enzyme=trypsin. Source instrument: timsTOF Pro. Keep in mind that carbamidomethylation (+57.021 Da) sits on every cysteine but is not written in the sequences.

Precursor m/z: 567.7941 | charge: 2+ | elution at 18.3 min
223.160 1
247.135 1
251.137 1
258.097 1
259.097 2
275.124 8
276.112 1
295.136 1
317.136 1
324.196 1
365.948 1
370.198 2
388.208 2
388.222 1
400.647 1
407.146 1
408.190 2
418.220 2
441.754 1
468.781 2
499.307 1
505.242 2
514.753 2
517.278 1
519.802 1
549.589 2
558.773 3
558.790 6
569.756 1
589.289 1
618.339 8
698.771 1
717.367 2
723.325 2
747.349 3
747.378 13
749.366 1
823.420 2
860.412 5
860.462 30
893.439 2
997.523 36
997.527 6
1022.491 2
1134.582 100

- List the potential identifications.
  HHIETVWGR
ID confidence: 99%

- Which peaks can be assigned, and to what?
  y3 (418.220), y5 (618.339), y6 (747.378), y7 (860.462), y8 (997.523), b2 (275.124), b3 (388.208), b6 (717.367), b3-H2O (370.198), precursor-H2O²⁺ (558.790), precursor (1134.582)

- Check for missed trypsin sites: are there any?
  No.

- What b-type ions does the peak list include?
  b2, b3 and b6.

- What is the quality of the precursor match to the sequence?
  The expected m/z is 567.7938, making the error +0.5 ppm.